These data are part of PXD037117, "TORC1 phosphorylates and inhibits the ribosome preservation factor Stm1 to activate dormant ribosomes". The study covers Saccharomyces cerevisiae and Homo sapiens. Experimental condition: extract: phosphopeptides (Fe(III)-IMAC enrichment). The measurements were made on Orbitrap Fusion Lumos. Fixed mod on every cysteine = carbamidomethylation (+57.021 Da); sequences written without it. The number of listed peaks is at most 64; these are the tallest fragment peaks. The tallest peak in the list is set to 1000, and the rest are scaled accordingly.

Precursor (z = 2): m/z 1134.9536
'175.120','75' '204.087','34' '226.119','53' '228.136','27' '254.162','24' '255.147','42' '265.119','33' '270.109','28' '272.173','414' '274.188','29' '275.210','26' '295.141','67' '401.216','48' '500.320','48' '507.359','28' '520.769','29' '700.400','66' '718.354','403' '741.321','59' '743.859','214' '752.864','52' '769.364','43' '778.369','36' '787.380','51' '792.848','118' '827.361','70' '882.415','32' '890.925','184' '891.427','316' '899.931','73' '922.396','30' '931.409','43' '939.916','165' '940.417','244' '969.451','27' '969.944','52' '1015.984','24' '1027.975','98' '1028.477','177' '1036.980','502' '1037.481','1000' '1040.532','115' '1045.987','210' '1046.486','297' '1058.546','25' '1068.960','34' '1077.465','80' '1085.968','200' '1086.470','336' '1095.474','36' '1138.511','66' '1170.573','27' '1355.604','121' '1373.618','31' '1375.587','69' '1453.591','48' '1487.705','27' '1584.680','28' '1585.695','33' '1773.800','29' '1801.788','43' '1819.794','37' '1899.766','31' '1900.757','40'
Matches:
1. YEPQS(+79.97)PGYEPRS(+79.97)PGYEPR | very high
Calculated mass: 2267.8926 Da | Explained intensity: 41% | Bonds covered: 6 of 17 | Neutral mass: 2267.893 Da | Order not shown by the fragments: Y1-S5, P6-E9, P10-S12, P13-Y15
What each peak is: 175.120: y1; 254.162: y2-H2O; 255.147: y2-NH3; 265.119: a2; 272.173: y2; 401.216: y3; 520.769: y9-H3PO4++; 718.354: y6; 741.321: b7-H3PO4; 743.859: y13-H3PO4++; 787.380: y7-H3PO4; 792.848: y13++; 827.361: y14-H3PO4++; 939.916: y16-H3PO4++; 940.417: y16-H3PO4++ isotope; 1040.532: y9-H3PO4; 1085.968: precursor-H3PO4++; 1086.470: precursor-H3PO4++ isotope; 1138.511: y9; 1453.591: b12-H3PO4; 1584.680: y13; 1585.695: y13 isotope; 1899.766: b16-H3PO4; 1900.757: b16-H3PO4 isotope